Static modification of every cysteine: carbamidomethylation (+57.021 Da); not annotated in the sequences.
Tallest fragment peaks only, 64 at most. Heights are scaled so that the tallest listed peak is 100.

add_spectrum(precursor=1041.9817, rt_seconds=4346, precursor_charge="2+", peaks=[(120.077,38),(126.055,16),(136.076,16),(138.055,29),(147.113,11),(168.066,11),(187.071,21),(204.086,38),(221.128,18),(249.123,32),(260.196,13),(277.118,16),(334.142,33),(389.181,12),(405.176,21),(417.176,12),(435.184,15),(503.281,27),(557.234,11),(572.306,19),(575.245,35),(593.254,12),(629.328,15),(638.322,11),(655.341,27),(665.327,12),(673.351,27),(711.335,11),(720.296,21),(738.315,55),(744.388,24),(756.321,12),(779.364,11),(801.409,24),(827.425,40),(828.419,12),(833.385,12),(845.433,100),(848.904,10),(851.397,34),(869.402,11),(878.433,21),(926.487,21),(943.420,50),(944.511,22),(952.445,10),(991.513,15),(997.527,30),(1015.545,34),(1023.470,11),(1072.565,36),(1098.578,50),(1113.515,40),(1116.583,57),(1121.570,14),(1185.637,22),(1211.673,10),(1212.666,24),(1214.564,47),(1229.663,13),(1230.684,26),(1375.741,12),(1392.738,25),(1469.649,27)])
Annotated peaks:
y1	147.11
y2	260.20
y4	503.28
y8	943.42
y10	1113.52
y11	1214.56
b2	187.07
b3	334.14
b4	435.18
b6	593.25
b7	756.32
b8	869.40
y5-H3PO4	572.31
y6-H3PO4	673.35
y7-H3PO4	744.39
y8-H3PO4	845.43
y9-H3PO4	944.51
y10-H3PO4	1015.55
y11-H3PO4	1116.58
y12-H3PO4	1229.66
y13-H3PO4	1392.74
b4-H2O	417.18
b6-H2O	575.25
b7-H2O	738.32
b8-H2O	851.40
b9-H2O	952.45
b10-H2O	1023.47
internal FT-CO	221.13
internal FT	249.12
internal EF	277.12
immonium Y	136.08
Sequences that fit:
* GEFTGTYITAVTATS(ph)NEIK: 95%
Molecular formula: C88H140N21O35P; Share of listed intensity explained: 55%; Backbone bonds with an ion: 11 of 18; Protein: Avidin (AVD, P02701); Residues: 51-69; Protein's organism: Gallus gallus

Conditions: Species listed for the study: Homo sapiens and Mus musculus. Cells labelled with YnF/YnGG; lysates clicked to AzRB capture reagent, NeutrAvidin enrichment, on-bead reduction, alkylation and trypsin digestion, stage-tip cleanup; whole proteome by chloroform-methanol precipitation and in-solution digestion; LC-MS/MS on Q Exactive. Digestion was done with trypsin. The instrument in this experiment was Q Exactive.